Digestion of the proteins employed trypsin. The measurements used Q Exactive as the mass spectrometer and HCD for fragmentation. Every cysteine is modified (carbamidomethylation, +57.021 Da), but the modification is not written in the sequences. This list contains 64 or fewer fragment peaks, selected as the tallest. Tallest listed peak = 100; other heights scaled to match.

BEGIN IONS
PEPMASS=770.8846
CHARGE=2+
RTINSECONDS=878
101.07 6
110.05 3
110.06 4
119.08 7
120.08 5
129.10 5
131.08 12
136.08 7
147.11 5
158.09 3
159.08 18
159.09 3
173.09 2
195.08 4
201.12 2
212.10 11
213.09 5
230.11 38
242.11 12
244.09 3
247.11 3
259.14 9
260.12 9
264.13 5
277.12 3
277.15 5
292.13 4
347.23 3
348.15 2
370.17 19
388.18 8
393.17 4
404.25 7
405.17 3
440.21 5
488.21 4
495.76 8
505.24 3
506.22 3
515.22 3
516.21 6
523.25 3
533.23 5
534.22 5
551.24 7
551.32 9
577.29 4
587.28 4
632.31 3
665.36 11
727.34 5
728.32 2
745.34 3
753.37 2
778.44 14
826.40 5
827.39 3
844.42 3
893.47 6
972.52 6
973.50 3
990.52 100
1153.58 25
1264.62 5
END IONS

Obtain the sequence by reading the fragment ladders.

The uncharged mass of the precursor at m/z 770.8846 (2+) is 1539.755 Da.

y ladder, starting at 19.018 for water plus a proton, read from the C-terminus:
y1 147.11: +128.09 = K
y3 347.23: +200.12 = a gap consistent with L/I + S, or T + V
y4 404.25: +57.02 = G
y5 551.32: +147.07 = F
y6 665.36: +114.04 = N
y7 778.44: +113.08 = L/I
y8 893.47: +115.03 = D
y9 990.52: +97.05 = P
y10 1153.58: +163.06 = Y
Spacing between the final y ion and MH+: 387.18 = a gap (residues unknown)

b ladder, starting at 1.007 for a proton, read from the N-terminus:
b2 159.08: +158.07 = a gap consistent with A + S, or G + T
b3 260.12: +101.04 = T
b4 388.18: +128.06 = Q
b5 551.24: +163.06 = Y

Partial sequence: <158.07>TQYPDLNFG<200.12>K. Each L may be isoleucine.

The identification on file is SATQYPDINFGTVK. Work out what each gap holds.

158.07 = SA (calculated 158.069)
200.12 = TV (calculated 200.116)
The peptide's calculated mass is 1539.757 Da.

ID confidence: very strong
Interpreted peaks: 990.52 -> y9+, 230.11 -> TQ internal, 1153.58 -> y10+, 370.17 -> b4-H2O+, 159.08 -> b2+, 778.44 -> y7+, 242.11 -> b3-H2O+, 131.08 -> a2+, 665.36 -> y6+, 212.10 -> TQ-H2O internal, 551.32 -> y5+, 260.12 -> b3+, 388.18 -> b4+, 495.76 -> y9++, 551.24 -> b5+, 136.08 -> Y immonium, 404.25 -> y4+, 101.07 -> Q immonium, 893.47 -> y8+, 972.52 -> y9-H2O+, 147.11 -> y1+, 533.23 -> b5-H2O+, 213.09 -> PD internal, 440.21 -> PDIN internal, 120.08 -> F immonium, 1264.62 -> y11-NH3+, 129.10 -> y1-H2O+, 534.22 -> b5-NH3+, 264.13 -> QY-CO internal, 577.29 -> y10++, 393.17 -> TQY internal, 292.13 -> QY internal, 587.28 -> PDINF internal, 973.50 -> y9-NH3+, 523.25 -> a5+, 632.31 -> y11-H2O++, 347.23 -> y3+, 173.09 -> AT internal, 201.12 -> TV internal